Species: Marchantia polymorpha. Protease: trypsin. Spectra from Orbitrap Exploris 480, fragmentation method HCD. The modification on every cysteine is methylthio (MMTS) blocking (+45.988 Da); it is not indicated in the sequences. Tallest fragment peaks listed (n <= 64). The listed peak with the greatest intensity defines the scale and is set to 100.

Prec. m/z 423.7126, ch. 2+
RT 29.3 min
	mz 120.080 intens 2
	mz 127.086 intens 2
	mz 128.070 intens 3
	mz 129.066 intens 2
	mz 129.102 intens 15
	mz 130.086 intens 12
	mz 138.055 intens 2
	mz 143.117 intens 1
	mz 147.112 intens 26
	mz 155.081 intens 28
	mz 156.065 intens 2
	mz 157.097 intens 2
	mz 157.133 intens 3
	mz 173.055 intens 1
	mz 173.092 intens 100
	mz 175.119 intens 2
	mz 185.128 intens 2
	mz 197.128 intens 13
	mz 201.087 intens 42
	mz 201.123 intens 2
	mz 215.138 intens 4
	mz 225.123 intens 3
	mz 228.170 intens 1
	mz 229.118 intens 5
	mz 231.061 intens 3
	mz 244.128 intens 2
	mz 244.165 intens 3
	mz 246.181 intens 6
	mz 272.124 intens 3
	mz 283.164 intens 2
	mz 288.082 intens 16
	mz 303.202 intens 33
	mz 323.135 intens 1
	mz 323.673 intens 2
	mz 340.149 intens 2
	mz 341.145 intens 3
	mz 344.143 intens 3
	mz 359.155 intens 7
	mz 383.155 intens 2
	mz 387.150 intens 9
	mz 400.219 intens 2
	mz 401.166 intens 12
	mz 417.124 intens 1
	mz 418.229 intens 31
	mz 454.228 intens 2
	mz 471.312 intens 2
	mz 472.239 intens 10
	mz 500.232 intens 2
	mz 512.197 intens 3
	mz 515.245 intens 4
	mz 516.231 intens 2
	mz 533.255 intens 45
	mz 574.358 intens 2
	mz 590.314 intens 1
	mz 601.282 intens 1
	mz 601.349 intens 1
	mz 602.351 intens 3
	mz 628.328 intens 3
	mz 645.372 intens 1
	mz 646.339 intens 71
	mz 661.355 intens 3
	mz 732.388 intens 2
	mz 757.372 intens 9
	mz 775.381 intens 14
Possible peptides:
#1 AEIDDGVK	high, 99%
PTMs: none; Chemical formula: C35H59N9O15; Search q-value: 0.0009; Neutral mass: 845.411 Da; Order not shown by the fragments: none
Peaks accounted for:
y1-H2O	129.102
y1-NH3	130.086
y1	147.112
internal GV	157.097
internal DG	173.055
a2	173.092
b2	201.087
internal ID-CO	201.123
y2-H2O	228.170
internal ID	229.118
internal DD	231.061
y2	246.181
internal DGV	272.124
internal DDG	288.082
y3	303.202
y6²⁺	323.673
internal IDD	344.143
internal DDGV	387.150
y4-H2O	400.219
internal IDDG	401.166
y4	418.229
y5-H2O	515.245
y5-NH3	516.231
y5	533.255
y6-H2O	628.328
y6	646.339
y7-H2O	757.372
y7	775.381